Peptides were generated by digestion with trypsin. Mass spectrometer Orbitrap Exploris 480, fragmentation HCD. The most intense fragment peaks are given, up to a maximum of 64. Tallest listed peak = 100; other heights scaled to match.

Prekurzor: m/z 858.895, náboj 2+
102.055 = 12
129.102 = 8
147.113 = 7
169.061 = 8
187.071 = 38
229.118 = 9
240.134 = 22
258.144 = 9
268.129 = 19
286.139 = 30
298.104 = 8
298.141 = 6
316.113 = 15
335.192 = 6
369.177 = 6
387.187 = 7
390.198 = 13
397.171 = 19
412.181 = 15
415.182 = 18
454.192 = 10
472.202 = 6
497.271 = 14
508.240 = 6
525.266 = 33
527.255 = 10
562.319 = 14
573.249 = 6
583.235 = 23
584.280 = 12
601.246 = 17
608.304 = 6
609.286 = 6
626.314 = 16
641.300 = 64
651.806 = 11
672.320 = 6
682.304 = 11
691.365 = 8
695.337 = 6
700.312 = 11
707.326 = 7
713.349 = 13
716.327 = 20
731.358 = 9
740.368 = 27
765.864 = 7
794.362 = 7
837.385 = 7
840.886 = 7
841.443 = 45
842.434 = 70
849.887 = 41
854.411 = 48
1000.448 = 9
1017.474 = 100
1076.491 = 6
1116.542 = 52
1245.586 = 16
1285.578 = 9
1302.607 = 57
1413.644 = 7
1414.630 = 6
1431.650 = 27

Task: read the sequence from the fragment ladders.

The 2+ precursor at m/z 858.895 corresponds to a neutral mass of 1715.775 Da.

y series, C-terminal end first, starting from the mass of water plus a proton (19.018):
y1 147.113: +128.095 = K
y3 390.198: +243.085 = possibly D + Q, or E + N, or G + W (order not shown)
y4 527.255: +137.057 = H
y5 584.280: +57.025 = G
y6 641.300: +57.020 = G
y7 740.368: +99.068 = V
y8 854.411: +114.043 = N
y9 1017.474: +163.063 = Y
y10 1116.542: +99.068 = V
y11 1245.586: +129.044 = E
y12 1302.607: +57.021 = G
y13 1431.650: +129.043 = E
Step from the final y ion to the whole peptide (MH+): 285.13 = possibly E + R, or V + W (order not shown)

b series | from N-terminus | start H+ (1.007):
b? 187.071: +186.064 = possibly W, or A + D, or E + G (order not shown)
b? 286.139: +99.068 = V
b? 415.182: +129.043 = E
b? 472.202: +57.020 = G
b? 601.246: +129.044 = E
b? 700.312: +99.066 = V
b? 1076.491: +376.179 = a stretch of undetermined residues

So far the sequence reads [186.064 Da]VEGEVYNVGGH[243.085 Da]K, with masses in place of the unread parts.

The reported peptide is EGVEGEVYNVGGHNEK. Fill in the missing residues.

The gap of 186.064 is EG, calculated 186.064.
The gap of 243.085 is NE, calculated 243.086.
The peptide's calculated mass is 1715.775 Da.

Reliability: 99%
Fragment matches: 102.055 a1 | 129.102 y1-H2O | 147.113 y1 | 169.061 b2-H2O | 187.071 b2 | 229.118 int VE | 258.144 a3 | 268.129 b3-H2O | 286.139 b3 | 298.104 int EGE-H2O | 316.113 int EGE | 387.187 a4 | 390.198 y3 | 397.171 b4-H2O | 415.182 b4 | 454.192 b5-H2O | 472.202 b5 | 527.255 y4 | 573.249 a6 | 583.235 b6-H2O | 584.280 y5 | 601.246 b6 | 641.300 y6 | 651.806 y12++ | 672.320 a7 | 682.304 b7-H2O | 700.312 b7 | 707.326 y13-H2O++ | 716.327 y13++ | 740.368 y7 | 765.864 y14++ | 837.385 y8-NH3 | 849.887 precursor-H2O++ | 854.411 y8 | 1000.448 y9-NH3 | 1017.474 y9 | 1076.491 b10 | 1116.542 y10 | 1245.586 y11 | 1285.578 y12-NH3 | 1302.607 y12 | 1413.644 y13-H2O | 1414.630 y13-NH3 | 1431.650 y13